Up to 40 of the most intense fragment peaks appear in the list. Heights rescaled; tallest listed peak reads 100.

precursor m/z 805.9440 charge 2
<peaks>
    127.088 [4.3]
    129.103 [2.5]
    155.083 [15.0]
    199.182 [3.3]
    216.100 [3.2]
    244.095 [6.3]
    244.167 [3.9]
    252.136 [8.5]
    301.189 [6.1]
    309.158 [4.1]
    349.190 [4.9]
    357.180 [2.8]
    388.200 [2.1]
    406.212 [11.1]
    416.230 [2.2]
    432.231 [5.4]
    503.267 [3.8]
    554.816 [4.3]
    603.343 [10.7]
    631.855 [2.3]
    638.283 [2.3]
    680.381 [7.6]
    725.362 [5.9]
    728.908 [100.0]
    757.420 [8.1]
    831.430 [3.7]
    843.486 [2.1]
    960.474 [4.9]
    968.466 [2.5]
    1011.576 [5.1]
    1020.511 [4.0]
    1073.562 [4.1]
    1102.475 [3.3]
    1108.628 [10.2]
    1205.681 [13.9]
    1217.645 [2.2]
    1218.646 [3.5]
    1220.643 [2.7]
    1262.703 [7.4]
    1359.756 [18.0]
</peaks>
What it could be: {"PGPPGPPPAGQLIMGPK": "99%"}
Modified residues: none; Elemental formula: C74H119N19O19S; Precursor mass error: +5.2 ppm; Explained intensity: 82%; Cleavages seen: 11 of 16; From protein: Acetylcholinesterase collagenic tail peptide (COLQ, Q9Y215); Species: Homo sapiens; Measured neutral mass: 1609.873 Da
Identified fragments: 728.908 is y15++, 1359.756 is y14+, 155.083 is b2+, 1205.681 is y12+, 406.212 is b5+, 603.343 is y12++, 1108.628 is y11+, 252.136 is b3+, 757.420 is y16++, 680.381 is y14++, 1262.703 is y13+, 301.189 is y3+, 432.231 is y4+, 1011.576 is y10+, 349.190 is b4+, 554.816 is y11++, 127.088 is a2+, 309.158 is internal GPPG, 244.167 is y2+, 503.267 is b6+, 129.103 is y1-H2O+, 631.855 is y13++, 843.486 is y8+, 388.200 is b5-H2O+

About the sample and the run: Material from Homo sapiens was analysed. Proteolysis was carried out with trypsin. The technique used to fragment the peptides was HCD.